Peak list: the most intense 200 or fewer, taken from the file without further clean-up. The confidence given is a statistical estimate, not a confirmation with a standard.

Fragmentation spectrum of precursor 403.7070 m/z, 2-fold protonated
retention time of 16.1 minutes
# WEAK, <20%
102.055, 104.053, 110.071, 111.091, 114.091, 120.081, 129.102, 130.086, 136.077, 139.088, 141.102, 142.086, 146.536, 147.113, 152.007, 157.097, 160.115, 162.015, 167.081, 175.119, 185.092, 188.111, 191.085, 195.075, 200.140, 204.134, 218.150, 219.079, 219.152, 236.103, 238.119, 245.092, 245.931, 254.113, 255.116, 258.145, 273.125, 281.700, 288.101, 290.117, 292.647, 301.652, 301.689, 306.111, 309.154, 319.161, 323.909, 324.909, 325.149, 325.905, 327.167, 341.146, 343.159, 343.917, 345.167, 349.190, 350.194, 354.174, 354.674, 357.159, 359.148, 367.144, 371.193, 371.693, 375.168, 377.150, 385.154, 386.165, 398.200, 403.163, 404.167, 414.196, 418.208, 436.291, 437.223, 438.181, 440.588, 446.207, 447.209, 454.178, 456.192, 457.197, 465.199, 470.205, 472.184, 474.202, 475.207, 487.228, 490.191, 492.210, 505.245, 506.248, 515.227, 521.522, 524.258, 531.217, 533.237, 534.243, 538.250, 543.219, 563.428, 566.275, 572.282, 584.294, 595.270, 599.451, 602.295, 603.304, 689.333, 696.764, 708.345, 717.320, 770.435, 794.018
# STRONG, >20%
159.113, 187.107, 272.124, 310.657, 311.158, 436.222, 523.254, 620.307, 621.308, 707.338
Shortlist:
  VSPSSMAK (high, 99%)
Formula: C33H59N9O12S
Matched intensity: 79%
Bond coverage: 7 of 7
Residues the ladder does not order: none
Ion assignments: 310.66 y6^2, 620.31 y6, 159.11 a2, 523.25 y5, 187.11 b2, 436.22 y4, 311.16 y6^2 M+1, 707.34 y7, 621.31 y6 M+1, 272.12 int(SPS), 218.15 y2, 129.10 y1-H2O, 147.11 y1, 254.11 int(SPS-H2O), 524.26 y5 M+1, 403.16 int(PSSM), 185.09 int(SP), 157.10 int(SP-CO), 474.20 int(PSSMA), 349.19 y3, 708.35 y7 M+1, 130.09 y1-NH3, 602.30 y6-H2O, 505.25 y5-H2O, 377.15 int(SSMA), 437.22 y4 M+1, 354.17 y7^2, 219.08 int(SM), 288.10 int(SSM-H2O), 306.11 int(SSM), 167.08 int(SP-H2O), 160.12 a2 M+1, 200.14 y2-H2O, 301.65 y6-H2O^2, 290.12 int(SMA), 345.17 y7-H2O^2, 475.21 int(PSSMA) M+1, 188.11 b2 M+1, 371.19 b4, 404.17 int(PSSM) M+1, 354.67 y7^2 M+1, 689.33 y7-H2O, 418.21 y4-H2O, 104.05 imm M, 219.15 y2 M+1, 255.12 int(SPS-H2O) M+1, 350.19 y3 M+1, 273.13 int(SPS) M+1, 191.09 int(SM-CO), 506.25 y5-H2O M+1

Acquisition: The sample: run type: standard. The data were collected using HCD fragmentation. These are synthetic peptides, not a digest.